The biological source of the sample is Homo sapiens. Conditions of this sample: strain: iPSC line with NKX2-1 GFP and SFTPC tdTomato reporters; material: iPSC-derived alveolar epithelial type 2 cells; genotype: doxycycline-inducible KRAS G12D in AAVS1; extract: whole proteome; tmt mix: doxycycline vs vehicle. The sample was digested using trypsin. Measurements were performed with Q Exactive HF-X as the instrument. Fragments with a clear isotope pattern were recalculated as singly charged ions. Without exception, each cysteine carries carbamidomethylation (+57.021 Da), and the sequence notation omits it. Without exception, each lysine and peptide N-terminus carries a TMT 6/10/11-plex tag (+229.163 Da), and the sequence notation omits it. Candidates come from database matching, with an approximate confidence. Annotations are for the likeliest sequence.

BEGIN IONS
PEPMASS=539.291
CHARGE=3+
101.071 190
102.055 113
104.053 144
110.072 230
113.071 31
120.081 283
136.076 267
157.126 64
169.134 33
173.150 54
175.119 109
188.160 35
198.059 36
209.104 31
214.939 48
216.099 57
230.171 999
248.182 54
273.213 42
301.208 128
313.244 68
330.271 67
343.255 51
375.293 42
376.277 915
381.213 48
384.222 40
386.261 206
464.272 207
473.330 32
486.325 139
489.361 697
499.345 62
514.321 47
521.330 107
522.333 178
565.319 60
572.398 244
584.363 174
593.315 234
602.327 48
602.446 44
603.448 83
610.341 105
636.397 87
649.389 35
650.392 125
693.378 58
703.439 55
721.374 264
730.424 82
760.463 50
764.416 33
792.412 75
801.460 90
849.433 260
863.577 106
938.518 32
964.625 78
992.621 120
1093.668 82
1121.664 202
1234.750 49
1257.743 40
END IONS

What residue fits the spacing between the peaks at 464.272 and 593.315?
The spacing comes out at 129.043. That corresponds to glutamate (E), residue mass 129.043.

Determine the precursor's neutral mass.
1614.851 Da [(m/z − 1.00728) × 3].

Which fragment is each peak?
376.277	y1
489.361	y2
636.397	y3
384.222	y4++
301.208	b1
464.272	b2
593.315	b3
721.374	b4
792.412	b5
849.433	b6
572.398	y3-CH4SO
703.439	y4-CH4SO
760.463	y5-CH4SO
273.213	a1
565.319	a3
693.378	a4
764.416	a5
101.071	imm Q
102.055	imm E
104.053	imm M
136.076	imm Y
230.171	tag ion

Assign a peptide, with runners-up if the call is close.
AYEQAGMM(ox)LK
Confidence: 95%